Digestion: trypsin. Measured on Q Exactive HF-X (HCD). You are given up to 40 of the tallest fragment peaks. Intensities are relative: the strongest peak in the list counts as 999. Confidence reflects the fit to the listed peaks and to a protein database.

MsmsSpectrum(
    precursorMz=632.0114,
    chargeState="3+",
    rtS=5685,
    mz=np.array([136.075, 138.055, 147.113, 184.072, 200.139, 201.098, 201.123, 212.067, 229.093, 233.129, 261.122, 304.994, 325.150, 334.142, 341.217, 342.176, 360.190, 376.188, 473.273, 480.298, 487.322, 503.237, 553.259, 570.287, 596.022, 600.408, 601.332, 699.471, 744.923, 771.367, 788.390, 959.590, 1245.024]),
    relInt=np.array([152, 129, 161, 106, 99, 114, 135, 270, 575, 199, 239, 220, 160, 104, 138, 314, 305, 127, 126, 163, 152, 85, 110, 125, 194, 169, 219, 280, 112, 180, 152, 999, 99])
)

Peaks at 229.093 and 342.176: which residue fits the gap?
The peaks are 113.083 apart, matching leucine or isoleucine (L/I) with residue mass 113.084.

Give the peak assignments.
147.11 [y1]; 487.32 [y4]; 600.41 [y5]; 699.47 [y6]; 959.59 [y8]; 480.30 [y8^2]; 229.09 [b2]; 342.18 [b3]; 570.29 [b5]; 788.39 [b7]; 212.07 [b2-17]; 325.15 [b3-17]; 553.26 [b5-17]; 771.37 [b7-17]; 201.10 [a2]; 233.13 [internal PY-28]; 261.12 [internal PY]; 341.22 [internal NIL]; 360.19 [internal PYV]; 376.19 [internal LDF]; 473.27 [internal PYVI]; 601.33 [internal PYVIQ]; 136.08 [Y immonium]

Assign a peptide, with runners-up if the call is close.
NNILDFAM(+15.99)PYVIQVLK
Chance of being right: 99%

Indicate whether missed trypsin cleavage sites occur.
No missed sites.

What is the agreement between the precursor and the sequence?
The theoretical m/z is 632.0096, which gives an error of +2.8 ppm.